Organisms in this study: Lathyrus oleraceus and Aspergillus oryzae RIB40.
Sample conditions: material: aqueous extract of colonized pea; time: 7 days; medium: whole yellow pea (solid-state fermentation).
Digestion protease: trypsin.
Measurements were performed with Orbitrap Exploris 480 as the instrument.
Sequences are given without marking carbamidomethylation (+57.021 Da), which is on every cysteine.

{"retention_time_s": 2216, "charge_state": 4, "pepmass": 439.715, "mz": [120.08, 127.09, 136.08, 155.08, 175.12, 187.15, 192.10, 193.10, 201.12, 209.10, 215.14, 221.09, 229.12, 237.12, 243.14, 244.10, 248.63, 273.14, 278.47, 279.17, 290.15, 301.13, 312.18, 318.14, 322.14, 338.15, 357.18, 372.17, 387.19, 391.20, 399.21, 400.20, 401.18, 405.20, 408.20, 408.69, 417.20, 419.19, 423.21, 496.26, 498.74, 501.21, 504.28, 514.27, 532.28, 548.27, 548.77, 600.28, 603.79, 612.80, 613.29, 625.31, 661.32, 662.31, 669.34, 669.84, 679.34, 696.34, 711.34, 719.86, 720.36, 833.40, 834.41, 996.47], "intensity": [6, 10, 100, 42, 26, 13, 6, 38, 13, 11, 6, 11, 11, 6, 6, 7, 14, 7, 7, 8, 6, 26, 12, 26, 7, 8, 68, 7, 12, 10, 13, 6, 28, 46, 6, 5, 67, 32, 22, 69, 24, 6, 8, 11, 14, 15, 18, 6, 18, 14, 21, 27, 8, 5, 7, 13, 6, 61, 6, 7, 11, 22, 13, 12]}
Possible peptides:
- PGYTLEVYHAEPSHR (confident, 99%)
Modifications: none
Chemical formula: C79H114N22O24
Matched intensity: 78%
Backbone bonds with an ion: 13 of 14
Taxon: Aspergillus oryzae
Residues the ladder does not order: P1-G2
Peak labels:
imm. Y: 136.08
y4+: 496.26
y7++: 417.20
y6+: 696.34
b2+: 155.08
internal-GY-CO: 193.10
b4+: 419.19
b4-H2O+: 401.18
y5+: 625.31
b3+: 318.14
internal-YH: 301.13
y1+: 175.12
y8++: 498.74
y7+: 833.40
y9++ isotope: 548.77
y10-H2O++: 603.79
y9++: 548.27
y4++: 248.63
y10++: 612.80
b5+: 532.28
internal-TL-CO: 187.15
y3+: 399.21
internal-EV-CO: 201.12
y8+: 996.47
y2+: 312.18
y5+++: 209.10
y12++ isotope: 720.36
b5-H2O+: 514.27
internal-EV: 229.12
internal-GY: 221.09
a2+: 127.09
a4+: 391.20
internal-HAE: 338.15
b6+: 661.32
a5+: 504.28
internal-GYT: 322.14
internal-YH-CO: 273.14
y11++: 669.34
y7+++: 278.47
internal-YHA: 372.17
y12++: 719.86
internal-TL: 215.14
internal-LE: 243.14
y7-H2O++: 408.20
a3+: 290.15
y7-NH3++: 408.69